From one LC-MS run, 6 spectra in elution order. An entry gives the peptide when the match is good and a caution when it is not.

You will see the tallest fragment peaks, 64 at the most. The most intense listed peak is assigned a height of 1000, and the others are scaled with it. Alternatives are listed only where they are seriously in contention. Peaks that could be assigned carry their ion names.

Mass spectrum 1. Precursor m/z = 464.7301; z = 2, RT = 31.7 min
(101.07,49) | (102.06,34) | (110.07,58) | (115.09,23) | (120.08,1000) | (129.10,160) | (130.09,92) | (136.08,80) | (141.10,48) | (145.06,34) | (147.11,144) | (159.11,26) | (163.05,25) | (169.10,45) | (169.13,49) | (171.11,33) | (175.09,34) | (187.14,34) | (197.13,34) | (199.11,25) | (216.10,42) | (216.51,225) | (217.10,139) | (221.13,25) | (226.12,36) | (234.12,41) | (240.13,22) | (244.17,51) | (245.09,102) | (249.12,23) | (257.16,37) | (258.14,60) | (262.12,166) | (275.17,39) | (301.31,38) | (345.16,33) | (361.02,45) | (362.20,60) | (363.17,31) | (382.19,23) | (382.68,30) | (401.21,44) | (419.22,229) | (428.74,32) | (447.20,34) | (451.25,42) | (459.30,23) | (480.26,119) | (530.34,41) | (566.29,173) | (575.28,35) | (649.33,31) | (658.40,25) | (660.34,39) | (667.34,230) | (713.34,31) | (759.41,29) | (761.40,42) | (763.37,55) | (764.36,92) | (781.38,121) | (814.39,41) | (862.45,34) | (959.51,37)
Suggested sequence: no confident match

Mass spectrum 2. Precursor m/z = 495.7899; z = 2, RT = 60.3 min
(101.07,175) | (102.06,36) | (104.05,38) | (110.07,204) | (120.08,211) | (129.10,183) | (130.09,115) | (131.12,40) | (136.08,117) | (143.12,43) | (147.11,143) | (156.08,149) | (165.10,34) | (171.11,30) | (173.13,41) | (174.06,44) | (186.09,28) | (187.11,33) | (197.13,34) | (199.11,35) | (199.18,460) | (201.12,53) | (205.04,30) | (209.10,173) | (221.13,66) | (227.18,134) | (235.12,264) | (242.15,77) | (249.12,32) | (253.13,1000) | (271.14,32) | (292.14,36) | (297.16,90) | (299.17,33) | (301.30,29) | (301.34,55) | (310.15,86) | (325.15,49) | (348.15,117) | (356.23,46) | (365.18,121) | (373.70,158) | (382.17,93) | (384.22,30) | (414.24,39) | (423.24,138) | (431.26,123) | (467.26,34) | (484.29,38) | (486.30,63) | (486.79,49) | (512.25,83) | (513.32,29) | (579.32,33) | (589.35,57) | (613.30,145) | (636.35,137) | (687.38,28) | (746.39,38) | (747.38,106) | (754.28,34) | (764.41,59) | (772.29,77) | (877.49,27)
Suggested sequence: no peptide assigned

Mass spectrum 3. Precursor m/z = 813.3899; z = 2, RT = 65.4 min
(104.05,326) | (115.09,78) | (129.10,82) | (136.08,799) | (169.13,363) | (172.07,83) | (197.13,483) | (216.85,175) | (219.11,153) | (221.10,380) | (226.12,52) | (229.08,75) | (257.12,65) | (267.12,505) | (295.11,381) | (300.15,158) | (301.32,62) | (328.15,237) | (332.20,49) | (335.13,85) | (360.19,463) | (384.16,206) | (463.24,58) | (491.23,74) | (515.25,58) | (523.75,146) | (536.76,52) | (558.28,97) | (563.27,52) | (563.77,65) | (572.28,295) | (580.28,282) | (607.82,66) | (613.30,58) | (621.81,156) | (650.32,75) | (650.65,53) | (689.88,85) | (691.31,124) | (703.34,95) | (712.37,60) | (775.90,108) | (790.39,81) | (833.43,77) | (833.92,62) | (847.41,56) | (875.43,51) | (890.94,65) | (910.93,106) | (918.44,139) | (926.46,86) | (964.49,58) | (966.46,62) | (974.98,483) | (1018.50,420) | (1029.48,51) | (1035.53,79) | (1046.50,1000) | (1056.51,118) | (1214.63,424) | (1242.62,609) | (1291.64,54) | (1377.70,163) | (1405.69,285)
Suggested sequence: unassigned

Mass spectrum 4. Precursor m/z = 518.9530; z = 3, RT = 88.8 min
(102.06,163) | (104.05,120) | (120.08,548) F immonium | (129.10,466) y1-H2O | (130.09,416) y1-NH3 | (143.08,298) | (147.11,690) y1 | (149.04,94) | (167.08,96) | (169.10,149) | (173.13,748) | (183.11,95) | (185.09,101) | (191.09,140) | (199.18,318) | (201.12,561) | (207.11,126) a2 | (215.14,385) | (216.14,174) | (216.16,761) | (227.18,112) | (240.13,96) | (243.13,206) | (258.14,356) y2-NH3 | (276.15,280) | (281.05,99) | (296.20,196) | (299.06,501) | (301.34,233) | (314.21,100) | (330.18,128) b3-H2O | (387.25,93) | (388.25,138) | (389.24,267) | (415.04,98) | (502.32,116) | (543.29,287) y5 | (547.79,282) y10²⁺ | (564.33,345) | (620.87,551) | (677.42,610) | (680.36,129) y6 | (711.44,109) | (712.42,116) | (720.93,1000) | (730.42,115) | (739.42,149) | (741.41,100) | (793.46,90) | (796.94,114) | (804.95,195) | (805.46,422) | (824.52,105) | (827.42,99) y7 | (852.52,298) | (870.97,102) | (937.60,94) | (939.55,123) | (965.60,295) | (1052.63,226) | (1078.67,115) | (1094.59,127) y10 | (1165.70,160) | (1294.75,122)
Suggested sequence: FSILPAVFHPGNQK, 0.90
Bond coverage: 5 of 13
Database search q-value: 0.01
Looks chimeric with: LSLILRQPMILEK, charge 3, m/z 518.65; its peaks: 201.12 b2, 276.15 y2, 314.21 b3, 389.24 y3, 502.32 y4, 730.42 y6, 1052.63 b9

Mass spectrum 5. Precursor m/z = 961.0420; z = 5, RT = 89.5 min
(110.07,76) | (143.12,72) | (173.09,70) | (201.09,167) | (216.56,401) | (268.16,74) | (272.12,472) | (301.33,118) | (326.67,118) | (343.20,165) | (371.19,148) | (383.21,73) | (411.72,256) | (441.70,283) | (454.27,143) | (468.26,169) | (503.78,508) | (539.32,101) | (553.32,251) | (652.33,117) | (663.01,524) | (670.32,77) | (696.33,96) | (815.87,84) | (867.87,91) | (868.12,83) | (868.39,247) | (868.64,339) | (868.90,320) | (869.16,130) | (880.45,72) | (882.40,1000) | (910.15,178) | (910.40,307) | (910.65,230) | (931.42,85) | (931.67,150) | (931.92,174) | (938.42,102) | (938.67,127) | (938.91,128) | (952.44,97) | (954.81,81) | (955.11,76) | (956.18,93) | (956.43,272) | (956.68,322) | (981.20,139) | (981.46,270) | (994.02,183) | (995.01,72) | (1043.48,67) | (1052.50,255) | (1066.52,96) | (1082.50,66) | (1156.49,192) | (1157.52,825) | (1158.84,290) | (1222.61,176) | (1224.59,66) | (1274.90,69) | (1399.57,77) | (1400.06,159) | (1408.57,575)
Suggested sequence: none found

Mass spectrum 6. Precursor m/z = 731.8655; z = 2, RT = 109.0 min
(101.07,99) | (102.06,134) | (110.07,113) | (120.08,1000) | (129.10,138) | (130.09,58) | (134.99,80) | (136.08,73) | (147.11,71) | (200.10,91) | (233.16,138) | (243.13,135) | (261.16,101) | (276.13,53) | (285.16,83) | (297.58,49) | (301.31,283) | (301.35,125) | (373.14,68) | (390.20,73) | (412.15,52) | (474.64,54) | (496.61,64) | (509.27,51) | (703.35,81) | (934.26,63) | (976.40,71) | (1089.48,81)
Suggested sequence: unidentified

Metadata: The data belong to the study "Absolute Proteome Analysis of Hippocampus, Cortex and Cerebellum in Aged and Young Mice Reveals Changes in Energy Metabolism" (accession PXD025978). This one is from Mus musculus. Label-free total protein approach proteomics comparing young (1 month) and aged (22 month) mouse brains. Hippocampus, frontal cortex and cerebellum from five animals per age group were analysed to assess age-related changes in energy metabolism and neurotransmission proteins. The enzyme used for digestion was trypsin. Fragmentation was carried out by HCD, with Q Exactive HF as the instrument.